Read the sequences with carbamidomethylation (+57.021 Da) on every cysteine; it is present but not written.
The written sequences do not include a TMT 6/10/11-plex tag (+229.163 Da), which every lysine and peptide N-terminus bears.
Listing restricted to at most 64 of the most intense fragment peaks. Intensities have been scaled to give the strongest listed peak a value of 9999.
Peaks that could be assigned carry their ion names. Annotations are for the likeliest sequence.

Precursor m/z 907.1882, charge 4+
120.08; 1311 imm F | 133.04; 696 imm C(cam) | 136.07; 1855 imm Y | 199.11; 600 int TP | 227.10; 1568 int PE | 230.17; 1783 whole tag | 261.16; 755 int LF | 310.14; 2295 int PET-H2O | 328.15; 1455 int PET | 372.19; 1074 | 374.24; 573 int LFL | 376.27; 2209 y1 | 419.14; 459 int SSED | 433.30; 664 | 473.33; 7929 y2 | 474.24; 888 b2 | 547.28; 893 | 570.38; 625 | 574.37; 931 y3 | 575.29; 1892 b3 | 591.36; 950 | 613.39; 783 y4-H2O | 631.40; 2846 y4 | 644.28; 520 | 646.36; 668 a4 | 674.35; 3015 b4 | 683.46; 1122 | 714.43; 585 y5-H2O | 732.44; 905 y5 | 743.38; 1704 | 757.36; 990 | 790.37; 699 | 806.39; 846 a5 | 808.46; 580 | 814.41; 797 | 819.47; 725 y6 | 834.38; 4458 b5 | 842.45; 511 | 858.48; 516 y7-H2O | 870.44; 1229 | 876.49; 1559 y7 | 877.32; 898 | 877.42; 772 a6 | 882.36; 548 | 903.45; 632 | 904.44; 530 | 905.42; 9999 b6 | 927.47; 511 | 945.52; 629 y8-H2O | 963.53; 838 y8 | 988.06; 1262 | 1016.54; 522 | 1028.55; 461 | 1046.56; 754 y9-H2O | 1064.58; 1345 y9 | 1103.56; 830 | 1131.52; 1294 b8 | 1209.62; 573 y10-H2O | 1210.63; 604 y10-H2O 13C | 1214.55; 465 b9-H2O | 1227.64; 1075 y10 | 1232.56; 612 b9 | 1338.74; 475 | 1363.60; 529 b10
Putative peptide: EDTVCAPETMSSEDMLFLLYTSGSTGTPK [99%]
PTMs: only the fixed ones
Molecular formula: C150[13C]8H251N33[15N]2O55S3
Theoretical neutral mass: 3624.7291 Da
Source protein: Acetyl-coenzyme A synthetase (ACSS1, A0ABI7VY41)
Neutral mass: 3624.724 Da
Stretches of unproven order: E1-D2, P7-E8, S11-L19

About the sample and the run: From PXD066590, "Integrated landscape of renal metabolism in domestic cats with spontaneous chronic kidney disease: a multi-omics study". Species: Felis catus. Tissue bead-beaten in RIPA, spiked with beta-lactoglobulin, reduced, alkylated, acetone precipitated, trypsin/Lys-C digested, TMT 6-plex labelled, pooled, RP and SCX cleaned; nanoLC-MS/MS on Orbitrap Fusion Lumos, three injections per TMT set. Experimental condition: material: kidney cortex. Digestion: trypsin. The instrument was Orbitrap Fusion Lumos.